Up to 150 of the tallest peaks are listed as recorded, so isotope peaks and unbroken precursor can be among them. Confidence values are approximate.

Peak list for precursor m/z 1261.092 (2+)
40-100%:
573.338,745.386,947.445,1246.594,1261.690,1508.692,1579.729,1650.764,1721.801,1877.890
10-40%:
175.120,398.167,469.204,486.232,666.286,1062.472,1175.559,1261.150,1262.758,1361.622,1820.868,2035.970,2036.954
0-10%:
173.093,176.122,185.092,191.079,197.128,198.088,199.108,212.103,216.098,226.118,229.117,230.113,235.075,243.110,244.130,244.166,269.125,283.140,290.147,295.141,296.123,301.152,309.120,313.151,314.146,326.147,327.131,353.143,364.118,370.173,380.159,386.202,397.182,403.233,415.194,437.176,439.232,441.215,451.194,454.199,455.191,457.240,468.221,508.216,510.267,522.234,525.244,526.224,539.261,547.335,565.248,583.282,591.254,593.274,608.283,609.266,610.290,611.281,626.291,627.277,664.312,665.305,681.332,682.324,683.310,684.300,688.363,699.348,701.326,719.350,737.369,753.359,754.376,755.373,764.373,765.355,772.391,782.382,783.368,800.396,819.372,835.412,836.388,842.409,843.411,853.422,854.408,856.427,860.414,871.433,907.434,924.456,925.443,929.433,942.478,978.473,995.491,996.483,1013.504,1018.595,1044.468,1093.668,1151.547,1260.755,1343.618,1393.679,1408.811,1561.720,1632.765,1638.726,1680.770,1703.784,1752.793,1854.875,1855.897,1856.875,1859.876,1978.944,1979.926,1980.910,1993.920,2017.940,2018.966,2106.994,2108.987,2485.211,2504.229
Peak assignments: [(175.12, "y1"), (290.15, "y2"), (403.23, "y3"), (573.34, "y5"), (688.36, "y6"), (745.39, "y7"), (860.41, "y8"), (947.45, "y9"), (1062.47, "y10"), (1175.56, "y11"), (1246.59, "y12"), (1361.62, "y13"), (1508.69, "y14"), (1579.73, "y15"), (1650.76, "y16"), (1721.80, "y17"), (1820.87, "y18"), (1877.89, "y19"), (1978.94, "y20"), (2035.97, "y21"), (2106.99, "y22"), (173.09, "b2"), (244.13, "b3"), (301.15, "b4"), (415.19, "b5"), (486.23, "b6"), (701.33, "b9"), (800.40, "b10"), (871.43, "b11"), (1013.50, "b13"), (386.20, "y3-17"), (842.41, "y8-18"), (929.43, "y9-18"), (1044.47, "y10-18"), (1343.62, "y13-18"), (1561.72, "y15-18"), (1632.77, "y16-18"), (1703.78, "y17-18"), (1859.88, "y19-18"), (2017.94, "y21-18"), (226.12, "b3-18"), (283.14, "b4-18"), (397.18, "b5-18"), (398.17, "b5-17"), (468.22, "b6-18"), (469.20, "b6-17"), (525.24, "b7-18"), (526.22, "b7-17"), (626.29, "b8-18"), (627.28, "b8-17"), (683.31, "b9-18"), (684.30, "b9-17"), (782.38, "b10-18"), (783.37, "b10-17"), (853.42, "b11-18"), (854.41, "b11-17"), (924.46, "b12-18"), (925.44, "b12-17"), (995.49, "b13-18"), (996.48, "b13-17"), (198.09, "internal-GTG-18"), (212.10, "internal-AGT-18"), (216.10, "internal-GTG"), (229.12, "internal-LD"), (230.11, "internal-AGT"), (243.11, "internal-AGN"), (314.15, "internal-AAGN"), (176.12, "y1+i")]
Call: TAAGNAGTGVAAAFDALDSDGDGLIDR (confidence 99%)
Modifications: none
Elemental formula: C104H165N31O42
Explained intensity: 71%
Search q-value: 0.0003
Source protein: Calerythrin (SRIMR7_39055, A0ABY3ZEB1)
Location: 119-145

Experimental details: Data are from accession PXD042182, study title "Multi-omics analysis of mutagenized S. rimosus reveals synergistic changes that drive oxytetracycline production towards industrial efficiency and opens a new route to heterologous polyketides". The sample comes from Streptomyces rimosus subsp. rimosus. Sample conditions: material: cells. Digested with trypsin. The experiment used Q Exactive HF as its mass spectrometer. These are deconvoluted peaks, so an ion of higher charge, the precursor included, can appear at its 1+ m/z.